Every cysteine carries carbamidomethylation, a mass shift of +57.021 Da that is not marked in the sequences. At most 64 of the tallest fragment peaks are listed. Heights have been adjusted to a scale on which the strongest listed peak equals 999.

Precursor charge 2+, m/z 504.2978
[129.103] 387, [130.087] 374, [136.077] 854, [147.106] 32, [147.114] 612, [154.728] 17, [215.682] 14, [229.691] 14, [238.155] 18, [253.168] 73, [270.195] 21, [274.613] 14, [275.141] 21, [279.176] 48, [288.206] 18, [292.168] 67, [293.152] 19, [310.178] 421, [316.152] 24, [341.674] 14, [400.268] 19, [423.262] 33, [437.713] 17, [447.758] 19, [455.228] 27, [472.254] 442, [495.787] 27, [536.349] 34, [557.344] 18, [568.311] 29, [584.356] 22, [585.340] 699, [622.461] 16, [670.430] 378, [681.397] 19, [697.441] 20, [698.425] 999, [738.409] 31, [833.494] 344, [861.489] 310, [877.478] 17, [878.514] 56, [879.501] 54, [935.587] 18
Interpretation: IRSDLLYK
Confidence: 0.99
Modified residues: none
Calculated mass: 1006.5811 Da
Precursor mass error: -0.1 ppm
Cleavages seen: 6 of 7
Neutral mass: 1006.581 Da
Fragment annotation:
129.103  y1-18
130.087  y1-17
136.077  imm(Y)
147.114  y1
253.168  b2-17
270.195  b2
292.168  y2-18
293.152  y2-17
310.178  y2
316.152  SDL internal
423.262  y3
447.758  y7(2+)
455.228  b4-17
472.254  b4
495.787  precursor-17(2+)
536.349  y4
557.344  a5
568.311  b5-17
585.340  b5
670.430  a6
681.397  b6-17
698.425  b6
738.409  y6
833.494  a7
861.489  b7
877.478  y7-17

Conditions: The peptides result from digestion with trypsin. Spectra were recorded on Orbitrap Exploris 480 using HCD fragmentation.